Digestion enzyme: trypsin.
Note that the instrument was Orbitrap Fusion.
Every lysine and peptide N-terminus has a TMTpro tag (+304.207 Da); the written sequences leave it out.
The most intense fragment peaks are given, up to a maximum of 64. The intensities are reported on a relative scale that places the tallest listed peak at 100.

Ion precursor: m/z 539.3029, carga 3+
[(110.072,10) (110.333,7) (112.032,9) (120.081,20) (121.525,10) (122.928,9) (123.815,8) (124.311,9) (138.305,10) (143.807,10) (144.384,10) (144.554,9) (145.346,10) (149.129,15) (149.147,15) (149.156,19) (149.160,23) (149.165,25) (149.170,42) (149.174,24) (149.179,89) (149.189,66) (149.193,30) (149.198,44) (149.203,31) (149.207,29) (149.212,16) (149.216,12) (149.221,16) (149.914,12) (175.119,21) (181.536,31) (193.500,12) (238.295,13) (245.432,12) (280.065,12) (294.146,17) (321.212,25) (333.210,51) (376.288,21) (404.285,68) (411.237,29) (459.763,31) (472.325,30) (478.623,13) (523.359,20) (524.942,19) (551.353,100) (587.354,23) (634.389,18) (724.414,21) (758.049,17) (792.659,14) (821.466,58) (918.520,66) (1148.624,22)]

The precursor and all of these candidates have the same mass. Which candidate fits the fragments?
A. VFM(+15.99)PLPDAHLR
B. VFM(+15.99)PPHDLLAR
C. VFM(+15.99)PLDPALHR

(B)

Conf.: 0.99
Peak annotations:
m/z 110.072: immonium H
m/z 120.081: immonium F
m/z 175.119: y1
m/z 376.288: a1
m/z 404.285: b1
m/z 411.237: y7++
m/z 459.763: y8++
m/z 472.325: y4
m/z 523.359: a2
m/z 551.353: b2
m/z 587.354: y5
m/z 634.389: b3-CH4SO
m/z 724.414: y6
m/z 821.466: y7
m/z 918.520: y8
m/z 1148.624: y10-CH4SO